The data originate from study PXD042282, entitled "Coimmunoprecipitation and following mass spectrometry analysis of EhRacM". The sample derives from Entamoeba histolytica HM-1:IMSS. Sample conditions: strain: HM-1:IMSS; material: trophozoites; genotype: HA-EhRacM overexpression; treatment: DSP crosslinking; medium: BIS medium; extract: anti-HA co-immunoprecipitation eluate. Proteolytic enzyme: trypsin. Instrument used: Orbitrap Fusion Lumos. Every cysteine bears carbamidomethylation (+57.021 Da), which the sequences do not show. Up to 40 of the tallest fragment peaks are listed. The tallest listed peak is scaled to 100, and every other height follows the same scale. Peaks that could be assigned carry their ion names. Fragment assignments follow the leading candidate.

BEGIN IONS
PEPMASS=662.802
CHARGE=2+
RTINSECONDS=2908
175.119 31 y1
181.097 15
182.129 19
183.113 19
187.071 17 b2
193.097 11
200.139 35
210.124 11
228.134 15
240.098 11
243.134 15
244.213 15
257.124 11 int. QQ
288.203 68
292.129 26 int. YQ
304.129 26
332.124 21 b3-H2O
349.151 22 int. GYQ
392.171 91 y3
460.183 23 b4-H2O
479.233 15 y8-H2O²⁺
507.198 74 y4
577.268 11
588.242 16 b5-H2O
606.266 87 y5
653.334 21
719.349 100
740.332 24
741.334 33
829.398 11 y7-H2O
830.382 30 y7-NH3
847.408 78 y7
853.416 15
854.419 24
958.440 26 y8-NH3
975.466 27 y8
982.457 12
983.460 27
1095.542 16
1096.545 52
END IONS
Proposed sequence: EGYQQLVDGCR
Posterior probability: 99%
Formula: C54H85N17O20S
Intensity explained: 50%
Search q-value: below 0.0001
Probable co-eluting peptide: QVLEIYNSSNR, charge 2, m/z 661.84; its peaks: 228.134 b2, 577.268 y5, 740.332 y6, 853.416 y7, 982.457 y8, 1095.542 y9